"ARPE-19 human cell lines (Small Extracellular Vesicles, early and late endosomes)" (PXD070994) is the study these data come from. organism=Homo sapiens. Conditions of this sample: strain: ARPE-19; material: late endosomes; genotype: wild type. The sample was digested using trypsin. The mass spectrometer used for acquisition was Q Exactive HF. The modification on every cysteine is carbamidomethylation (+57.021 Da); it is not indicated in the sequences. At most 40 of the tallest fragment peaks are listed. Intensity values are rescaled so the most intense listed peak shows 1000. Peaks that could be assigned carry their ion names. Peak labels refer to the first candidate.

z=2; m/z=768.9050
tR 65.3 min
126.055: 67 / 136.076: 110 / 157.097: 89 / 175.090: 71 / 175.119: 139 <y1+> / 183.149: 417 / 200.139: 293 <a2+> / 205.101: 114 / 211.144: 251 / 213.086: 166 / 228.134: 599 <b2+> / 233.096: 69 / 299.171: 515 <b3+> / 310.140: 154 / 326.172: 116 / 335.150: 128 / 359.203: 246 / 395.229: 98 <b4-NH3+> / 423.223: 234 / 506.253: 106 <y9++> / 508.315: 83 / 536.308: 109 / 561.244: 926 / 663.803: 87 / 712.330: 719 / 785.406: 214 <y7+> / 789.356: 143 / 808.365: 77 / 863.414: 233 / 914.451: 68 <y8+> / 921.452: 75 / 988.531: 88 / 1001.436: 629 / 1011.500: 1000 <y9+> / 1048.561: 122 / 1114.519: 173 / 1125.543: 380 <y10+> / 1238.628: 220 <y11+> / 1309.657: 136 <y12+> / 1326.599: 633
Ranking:
- NLALNPEGGPNWVR (fairly high)
Elemental formula: C68H105N21O20
Theoretical neutral mass: 1535.7845 Da
Error: +7.1 ppm
Explained intensity: 37%
Bond coverage: 7 of 13
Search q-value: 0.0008
From protein: Lysosomal acid glucosylceramidase (GBA1, P04062)
Position in protein: 421-434
Protein's organism: Homo sapiens
Precursor neutral mass: 1535.795 Da
Termini: one end was not made by the enzyme
Order not fixed by the main ion series: N1-L2, G8-V13